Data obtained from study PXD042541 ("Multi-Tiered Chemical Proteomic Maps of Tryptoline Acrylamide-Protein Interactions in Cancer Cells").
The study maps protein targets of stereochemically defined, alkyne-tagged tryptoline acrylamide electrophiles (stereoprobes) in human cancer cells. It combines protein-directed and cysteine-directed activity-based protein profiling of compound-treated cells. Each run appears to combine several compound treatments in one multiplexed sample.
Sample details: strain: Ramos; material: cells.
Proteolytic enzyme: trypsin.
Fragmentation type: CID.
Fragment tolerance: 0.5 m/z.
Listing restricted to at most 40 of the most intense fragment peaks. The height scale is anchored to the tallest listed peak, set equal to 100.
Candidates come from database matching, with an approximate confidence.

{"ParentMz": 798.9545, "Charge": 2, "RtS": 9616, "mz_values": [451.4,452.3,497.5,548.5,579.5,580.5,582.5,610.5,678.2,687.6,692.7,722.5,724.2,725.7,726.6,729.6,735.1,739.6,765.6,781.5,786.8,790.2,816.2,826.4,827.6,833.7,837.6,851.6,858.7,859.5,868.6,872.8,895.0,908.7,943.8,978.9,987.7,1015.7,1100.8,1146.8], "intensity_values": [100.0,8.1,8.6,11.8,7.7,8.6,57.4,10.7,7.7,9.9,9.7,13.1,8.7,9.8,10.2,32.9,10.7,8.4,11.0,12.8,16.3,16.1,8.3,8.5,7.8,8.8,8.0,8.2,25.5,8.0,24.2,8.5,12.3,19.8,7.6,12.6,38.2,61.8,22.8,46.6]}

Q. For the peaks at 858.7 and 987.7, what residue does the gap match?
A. For a gap of 129.0, the match is glutamate (E), with residue mass 129.0.

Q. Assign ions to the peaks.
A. 451.4 = y1 | 1015.7 = b9 | 582.5 = y2 | 1146.8 = b10 | 987.7 = y5 | 729.6 = y3 | 858.7 = y4 | 868.6 = b8 | 1100.8 = y6 | 790.2 = precursor-H2O 2+ | 610.5 = b6 | 692.7 = y9 2+ | 497.5 = b5 | 739.6 = b7 | 851.6 = b8-NH3 | 452.3 = y1 M+1 | 859.5 = y4 M+1

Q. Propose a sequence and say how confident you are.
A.
- NVIAVLEEFMK[TMTpro] [99%]

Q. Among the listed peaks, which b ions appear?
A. b5, b6, b7, b8, b9 and b10.

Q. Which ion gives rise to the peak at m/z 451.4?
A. m/z 451.4: y1, the last residue (K), charge 1+.